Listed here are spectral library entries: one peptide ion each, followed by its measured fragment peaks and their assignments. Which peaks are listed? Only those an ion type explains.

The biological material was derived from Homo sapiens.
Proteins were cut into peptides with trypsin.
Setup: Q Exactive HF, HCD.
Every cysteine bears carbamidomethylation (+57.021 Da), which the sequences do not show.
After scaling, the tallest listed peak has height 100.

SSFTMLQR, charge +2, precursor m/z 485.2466
120.08 100% (Imm-F) / 147.08 20% (a2+) /
175.07 18% (b2+) / 175.12 15% (y1+) /
286.15 6% (y2-NH3+) / 303.18 11% (y2+) /
304.13 15% (b3-H2O+) / 405.18 6% (b4-H2O+) /
416.26 22% (y3+) / 547.30 40% (y4+) /
648.35 66% (y5+) / 777.41 9% (y6-H2O+) /
795.42 38% (y6+)
Reliability: almost certain

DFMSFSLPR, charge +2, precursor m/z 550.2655
120.08 46% (Imm-F) / 175.12 8% (y1+) /
191.08 3% (int(MS-CO)) / 201.12 3% (int(SL)) /
219.08 6% (int(MS)) / 235.11 100% (a2+) /
255.14 17% (y2-NH3+) / 263.10 38% (b2+) /
272.17 16% (y2+) / 322.14 2% (int(SFS)) /
385.26 5% (y3+) / 394.14 3% (b3+) /
463.16 3% (b4-H2O+) / 472.29 24% (y4+) /
619.36 28% (y5+) / 688.38 3% (y6-H2O+) /
706.39 73% (y6+) / 819.42 5% (y7-H2O+) /
837.43 42% (y7+)
Reliability: almost certain

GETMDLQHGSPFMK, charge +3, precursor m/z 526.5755
120.08 62% (Imm-F) / 129.10 77% (y1-H2O+) /
130.09 53% (y1-NH3+) / 147.11 67% (y1+) /
159.08 100% (a2+) / 187.07 68% (b2+) /
205.10 31% (int(TM-CO)) / 217.13 11% (int(PF-CO)) /
233.10 12% (int(TM)) / 242.15 9% (int(LQ)) /
245.13 11% (int(PF)) / 247.07 10% (int(MD)) /
270.11 10% (b3-H2O+) / 278.15 31% (y2+) /
288.12 13% (b3+) / 348.12 35% (int(TMD)) /
389.18 13% (int(GSPF)) / 402.20 23% (y7++) /
457.22 10% (y8-H2O++) / 457.72 11% (y8-NH3++) /
522.27 29% (y4+) / 522.77 12% (y9++) /
580.28 35% (y10++) / 609.31 10% (y5+) /
645.80 18% (y11++) / 666.33 45% (y6+) /
696.33 14% (y12++) / 803.39 43% (y7+) /
914.42 14% (y8-NH3+)
Reliability: almost certain

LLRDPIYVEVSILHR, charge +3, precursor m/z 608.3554
136.08 100% (Imm-Y) / 175.12 47% (y1+) /
199.18 28% (a2+) / 227.18 15% (b2+) /
312.18 14% (y2+) / 425.26 25% (y3+) /
538.35 20% (y4+) / 595.35 16% (b5+) /
625.38 76% (y5+) / 680.45 15% (a6+) /
708.44 54% (b6+) / 724.45 55% (y6+) /
843.51 16% (a7+) / 853.49 50% (y7+) /
871.51 59% (b7+) / 952.56 20% (y8+) /
1099.61 18% (b9+)
Reliability: almost certain